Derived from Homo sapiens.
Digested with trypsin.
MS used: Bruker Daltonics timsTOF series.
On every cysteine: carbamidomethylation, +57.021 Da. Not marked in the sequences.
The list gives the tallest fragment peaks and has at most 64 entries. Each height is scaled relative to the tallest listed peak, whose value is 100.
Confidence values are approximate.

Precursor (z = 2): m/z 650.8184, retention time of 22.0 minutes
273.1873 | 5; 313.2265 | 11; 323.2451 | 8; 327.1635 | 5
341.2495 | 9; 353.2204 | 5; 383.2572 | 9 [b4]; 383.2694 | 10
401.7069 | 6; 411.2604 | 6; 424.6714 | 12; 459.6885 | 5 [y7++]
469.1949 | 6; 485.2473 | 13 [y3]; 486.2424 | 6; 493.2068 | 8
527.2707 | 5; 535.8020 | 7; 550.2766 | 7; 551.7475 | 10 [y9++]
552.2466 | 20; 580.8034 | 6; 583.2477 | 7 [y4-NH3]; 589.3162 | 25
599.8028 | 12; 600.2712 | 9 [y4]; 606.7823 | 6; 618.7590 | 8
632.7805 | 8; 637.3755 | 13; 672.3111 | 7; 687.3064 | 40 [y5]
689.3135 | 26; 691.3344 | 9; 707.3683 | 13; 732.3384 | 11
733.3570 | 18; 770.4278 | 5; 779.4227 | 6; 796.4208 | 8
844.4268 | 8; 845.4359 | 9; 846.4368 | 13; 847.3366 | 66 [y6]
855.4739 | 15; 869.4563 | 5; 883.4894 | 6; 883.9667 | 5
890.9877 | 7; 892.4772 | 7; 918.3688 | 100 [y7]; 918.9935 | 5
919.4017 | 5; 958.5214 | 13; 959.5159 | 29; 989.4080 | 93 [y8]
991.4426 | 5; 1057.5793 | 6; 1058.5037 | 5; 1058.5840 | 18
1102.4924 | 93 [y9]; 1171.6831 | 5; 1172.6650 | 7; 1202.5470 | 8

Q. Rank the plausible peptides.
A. VVLAACSDYFR (prob. 99%)

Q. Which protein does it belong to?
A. Kelch-like protein 26 (KLHL26, Q53HC5), residues 79 to 89.

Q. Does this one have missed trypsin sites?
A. No, none.

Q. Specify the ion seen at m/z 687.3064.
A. At m/z 687.3064: y5, corresponding to the last 5 residues (SDYFR), charge 1+.